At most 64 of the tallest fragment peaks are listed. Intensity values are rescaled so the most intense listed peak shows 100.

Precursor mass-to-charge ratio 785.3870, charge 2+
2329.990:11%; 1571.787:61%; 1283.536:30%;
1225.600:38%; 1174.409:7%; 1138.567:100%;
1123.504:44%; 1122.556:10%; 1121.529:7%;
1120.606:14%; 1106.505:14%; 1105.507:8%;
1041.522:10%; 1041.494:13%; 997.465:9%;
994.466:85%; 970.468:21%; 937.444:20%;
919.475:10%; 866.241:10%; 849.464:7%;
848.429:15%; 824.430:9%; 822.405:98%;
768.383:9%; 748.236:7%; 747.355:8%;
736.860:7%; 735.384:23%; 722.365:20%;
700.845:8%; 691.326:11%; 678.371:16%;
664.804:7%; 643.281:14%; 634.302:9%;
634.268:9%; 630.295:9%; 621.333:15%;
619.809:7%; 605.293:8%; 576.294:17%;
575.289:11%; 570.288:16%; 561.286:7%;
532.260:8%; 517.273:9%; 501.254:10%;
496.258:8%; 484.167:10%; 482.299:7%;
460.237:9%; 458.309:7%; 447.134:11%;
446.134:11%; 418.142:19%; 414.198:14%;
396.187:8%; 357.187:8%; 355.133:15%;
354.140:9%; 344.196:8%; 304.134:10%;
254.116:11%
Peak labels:
575.289 → y(5)
722.365 → y(6) +F
970.468 → y(8) +FT
1041.522 → y(9) +A
1138.567 → y(10) +P
1225.600 → y(11) +S
747.355 → b(8)
848.429 → b(9) +T
1121.529 → y(10)-NH3
691.326 → y(13)-H2O^2+
414.198 → b(5)-H2O
Call: VASSSPAFTFGQTNR - high
Monoisotopic mass: 1568.7583 Da | Cleavages seen: 7 of 14 | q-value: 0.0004 | Neutral mass: 1568.759 Da | Residues whose order the peaks leave open: V1-S4, G11-R15

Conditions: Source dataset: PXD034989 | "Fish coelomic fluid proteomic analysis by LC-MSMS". The digesting enzyme was trypsin. What were the spectra measured on? timsTOF Pro.